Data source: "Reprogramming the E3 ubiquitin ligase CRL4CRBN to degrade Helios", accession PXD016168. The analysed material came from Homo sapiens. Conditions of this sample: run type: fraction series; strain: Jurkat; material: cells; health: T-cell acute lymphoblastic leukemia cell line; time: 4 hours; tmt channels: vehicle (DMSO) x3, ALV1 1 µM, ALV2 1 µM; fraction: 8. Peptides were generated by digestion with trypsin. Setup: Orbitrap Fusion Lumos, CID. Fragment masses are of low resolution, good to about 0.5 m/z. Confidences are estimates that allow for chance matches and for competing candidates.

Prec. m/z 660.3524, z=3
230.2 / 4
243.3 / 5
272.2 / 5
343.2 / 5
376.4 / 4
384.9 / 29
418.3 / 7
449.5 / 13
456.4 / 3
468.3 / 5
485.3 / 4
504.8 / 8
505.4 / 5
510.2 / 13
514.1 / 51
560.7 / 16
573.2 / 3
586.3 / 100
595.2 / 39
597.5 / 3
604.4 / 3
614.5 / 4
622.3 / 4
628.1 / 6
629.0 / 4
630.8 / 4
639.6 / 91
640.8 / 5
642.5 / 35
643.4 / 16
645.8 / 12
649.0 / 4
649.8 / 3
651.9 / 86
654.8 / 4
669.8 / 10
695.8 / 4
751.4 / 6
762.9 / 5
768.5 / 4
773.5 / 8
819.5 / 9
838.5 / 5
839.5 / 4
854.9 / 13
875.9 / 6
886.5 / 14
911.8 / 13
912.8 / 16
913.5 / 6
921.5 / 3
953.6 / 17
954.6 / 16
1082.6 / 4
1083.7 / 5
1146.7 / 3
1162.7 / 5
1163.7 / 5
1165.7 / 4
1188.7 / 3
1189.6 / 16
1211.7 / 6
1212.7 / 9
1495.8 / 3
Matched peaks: y2 +PR (272.2) | y4²⁺ +GR (243.3) | y7 +GPE (768.5) | y7²⁺ (384.9) | y8²⁺ +E (449.5) | y9²⁺ +E (514.1) | y12²⁺ +PVD (669.8) | b1 +[TMT6plex]-L (343.2) | b2 +L (456.4) | b4 +GE (642.5) | b6 +PV (838.5) | b7 +D (953.6) | b8 +E (1082.6) | b9 +E (1211.7) | b14²⁺ (854.9) | y4-NH3 (468.3) | y7-NH3 (751.4) | y9-H2O²⁺ (504.8) | b4 isotope (643.4)
Call: [TMT6plex]-LLGEPVDEEGPEGRPR
Conf.: 99%
Modified residues: a TMT 6/10/11-plex tag on the N-terminus
Elemental formula: C82[13C]4H140N23[15N]O29
Theoretical neutral mass: 1978.0323 Da
Precursor error: +1.6 ppm
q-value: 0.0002
Observed mass: 1978.035 Da